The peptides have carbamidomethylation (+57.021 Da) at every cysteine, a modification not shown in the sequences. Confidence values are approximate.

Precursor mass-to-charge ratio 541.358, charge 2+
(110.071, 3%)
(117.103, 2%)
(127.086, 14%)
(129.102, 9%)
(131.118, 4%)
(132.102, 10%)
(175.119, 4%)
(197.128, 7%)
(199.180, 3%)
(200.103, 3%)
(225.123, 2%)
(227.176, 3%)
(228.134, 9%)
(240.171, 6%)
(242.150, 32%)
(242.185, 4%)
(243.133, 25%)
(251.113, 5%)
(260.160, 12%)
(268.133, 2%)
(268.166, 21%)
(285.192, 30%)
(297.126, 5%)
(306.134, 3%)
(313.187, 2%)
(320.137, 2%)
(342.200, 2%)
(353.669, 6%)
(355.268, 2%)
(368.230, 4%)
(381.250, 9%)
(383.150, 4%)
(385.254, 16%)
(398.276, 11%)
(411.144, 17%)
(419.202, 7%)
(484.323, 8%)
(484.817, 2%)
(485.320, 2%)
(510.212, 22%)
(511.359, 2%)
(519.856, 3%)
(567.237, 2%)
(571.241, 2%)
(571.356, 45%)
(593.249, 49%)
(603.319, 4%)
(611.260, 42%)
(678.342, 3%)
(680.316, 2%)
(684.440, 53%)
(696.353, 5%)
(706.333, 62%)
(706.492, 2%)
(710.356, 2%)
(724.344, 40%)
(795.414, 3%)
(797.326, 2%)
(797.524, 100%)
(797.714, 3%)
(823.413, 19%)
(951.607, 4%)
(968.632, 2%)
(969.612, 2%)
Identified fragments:
- 175.119: y1
- 268.166: b2-NH3
- 285.192: b2
- 368.230: y3-NH3
- 381.250: b3-NH3
- 385.254: y3
- 398.276: b3
- 484.323: y4
- 484.817: y8^2
- 485.320: y8^2 13C
- 511.359: b4
- 571.356: y5
- 684.440: y6
- 797.524: y7
- 968.632: y8
Interpretation: LK(+43.01)LLSVPLR
How sure: very likely, 90%
Formula: C50H92N14O12 | Theoretical neutral mass: 1080.7019 Da | Intensity explained: 39% | Bonds covered: 7 of 8 | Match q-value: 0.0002 | Observed mass: 1080.701 Da

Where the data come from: Source organism: Homo sapiens. Sample conditions: material: colon biopsy tissue; clinical group: severe ulcerative colitis; treatment: none (no infliximab history). The protease here was trypsin. MS/MS on Orbitrap Exploris 480, fragmentation by HCD.